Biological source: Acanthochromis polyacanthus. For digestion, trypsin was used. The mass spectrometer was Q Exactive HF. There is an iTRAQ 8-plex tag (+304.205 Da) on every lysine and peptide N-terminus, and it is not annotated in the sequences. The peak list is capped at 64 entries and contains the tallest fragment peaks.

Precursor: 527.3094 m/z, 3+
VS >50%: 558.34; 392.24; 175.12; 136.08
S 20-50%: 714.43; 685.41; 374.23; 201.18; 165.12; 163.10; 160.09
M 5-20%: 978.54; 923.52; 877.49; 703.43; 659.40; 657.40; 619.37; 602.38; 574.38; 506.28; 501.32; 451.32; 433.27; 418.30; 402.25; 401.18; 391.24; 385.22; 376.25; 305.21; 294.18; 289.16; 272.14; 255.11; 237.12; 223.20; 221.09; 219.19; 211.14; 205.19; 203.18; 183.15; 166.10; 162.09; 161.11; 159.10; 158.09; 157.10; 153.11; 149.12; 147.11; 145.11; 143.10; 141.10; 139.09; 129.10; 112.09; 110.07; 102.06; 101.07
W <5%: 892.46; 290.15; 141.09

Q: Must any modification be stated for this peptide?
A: No, nothing to report.

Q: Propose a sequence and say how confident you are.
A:
* SPLTYGVGVLNR	high

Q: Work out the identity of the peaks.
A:
136.08,imm Y
558.34,y_5
392.24,b_1
175.12,y_1
714.43,y_7
685.41,b_4-H2O
602.38,b_3
129.10,int GV-CO
877.49,y_8
657.40,y_6
402.25,y_3
703.43,b_4
112.09,imm R-NH3
923.52,b_6
501.32,y_4
158.09,y_1-NH3
183.15,int PL-CO
272.14,y_2-NH3
157.10,int GV
574.38,a_3
978.54,y_9
385.22,y_3-NH3
289.16,y_2
211.14,int PL
221.09,int YG